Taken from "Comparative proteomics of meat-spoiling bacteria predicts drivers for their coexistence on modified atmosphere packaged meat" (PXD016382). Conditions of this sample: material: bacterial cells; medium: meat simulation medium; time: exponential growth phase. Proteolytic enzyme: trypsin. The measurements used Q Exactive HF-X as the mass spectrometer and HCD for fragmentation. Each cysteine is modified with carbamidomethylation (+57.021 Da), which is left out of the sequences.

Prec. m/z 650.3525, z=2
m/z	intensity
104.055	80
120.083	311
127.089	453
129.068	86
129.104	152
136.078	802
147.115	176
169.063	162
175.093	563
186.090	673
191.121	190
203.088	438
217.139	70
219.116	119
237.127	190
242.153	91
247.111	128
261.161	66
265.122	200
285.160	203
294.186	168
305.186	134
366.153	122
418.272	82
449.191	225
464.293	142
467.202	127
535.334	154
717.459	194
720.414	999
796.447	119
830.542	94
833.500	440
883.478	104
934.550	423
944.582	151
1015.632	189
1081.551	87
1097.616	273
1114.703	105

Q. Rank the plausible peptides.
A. AMYTIGQAGLFK
Certainty: confident, 99%
Lower-ranked matches: n/a

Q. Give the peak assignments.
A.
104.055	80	immonium M
120.083	311	immonium F
127.089	453	none
129.068	86	int AG
129.104	152	y1-H2O
136.078	802	immonium Y
147.115	176	y1
169.063	162	none
175.093	563	a2
186.090	673	none
191.121	190	none
203.088	438	b2
217.139	70	none
219.116	119	none
237.127	190	int YT-CO
242.153	91	int AGL
247.111	128	int YT-H2O
261.161	66	none
265.122	200	int YT
285.160	203	none
294.186	168	y2
305.186	134	none
366.153	122	b3
418.272	82	none
449.191	225	b4-H2O
464.293	142	y4
467.202	127	b4
535.334	154	y5
717.459	194	none
720.414	999	y7
796.447	119	none
830.542	94	none
833.500	440	y8
883.478	104	none
934.550	423	y9
944.582	151	none
1015.632	189	none
1081.551	87	none
1097.616	273	y10
1114.703	105	none
Probably mixed in: GQVANLSVLIASK/2 at m/z 650.40, with b2 186.090, b3 285.160, y3 305.186, y4 418.272, y7 717.459, y8 830.542, y10 1015.632, y11 1114.703